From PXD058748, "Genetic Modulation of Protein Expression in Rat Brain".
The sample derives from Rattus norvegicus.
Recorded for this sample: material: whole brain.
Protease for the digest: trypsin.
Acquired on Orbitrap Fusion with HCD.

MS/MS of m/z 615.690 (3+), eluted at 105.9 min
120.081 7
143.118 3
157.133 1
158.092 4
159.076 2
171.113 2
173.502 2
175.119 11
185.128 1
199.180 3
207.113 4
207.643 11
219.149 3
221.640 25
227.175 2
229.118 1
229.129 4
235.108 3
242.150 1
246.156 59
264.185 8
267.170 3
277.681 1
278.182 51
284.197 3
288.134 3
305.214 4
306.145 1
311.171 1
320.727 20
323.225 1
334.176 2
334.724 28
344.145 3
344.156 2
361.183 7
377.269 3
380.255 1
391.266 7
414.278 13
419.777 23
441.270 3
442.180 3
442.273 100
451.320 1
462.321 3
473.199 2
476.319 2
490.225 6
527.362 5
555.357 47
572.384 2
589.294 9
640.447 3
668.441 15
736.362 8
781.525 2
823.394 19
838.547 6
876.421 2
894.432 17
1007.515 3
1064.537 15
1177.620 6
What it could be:
* (tmtpro)-HLLLGLASFVEDAR: near certain, 99%
Calculated monoisotopic mass: 1844.0481 Da
Explained intensity: 89%
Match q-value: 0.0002
Observed mass: 1844.048 Da
Order not fixed by the main ion series: none
Fragment annotation: imm F = 120.081, internal LG-CO = 143.118, internal LA-CO = 157.133, y1-NH3 = 158.092, internal AS = 159.076, internal LG = 171.113, y1 = 175.119, internal LA = 185.128, internal LL-CO = 199.180, internal SF-CO = 207.113, b1^2+ = 221.640, internal LL = 227.175, internal VE = 229.118, y2-NH3 = 229.129, internal SF = 235.108, internal GLA = 242.150, y2 = 246.156, b2^2+ = 278.182, internal LLG = 284.197, internal ASF-H2O = 288.134, intact tag = 305.214, internal ASF = 306.145, internal SFV = 334.176, b3^2+ = 334.724, internal VED = 344.145, y3-NH3 = 344.156, y3 = 361.183, b4^2+ = 391.266, a1 = 414.278, b5^2+ = 419.777, b1 = 442.273, y4-NH3 = 473.199, b6^2+ = 476.319, y4 = 490.225, a2 = 527.362, b2 = 555.357, y5 = 589.294, a3 = 640.447, b3 = 668.441, y6 = 736.362, b4 = 781.525, y7 = 823.394, b5 = 838.547, y8-H2O = 876.421, y8 = 894.432, y9 = 1007.515, y10 = 1064.537, y11 = 1177.620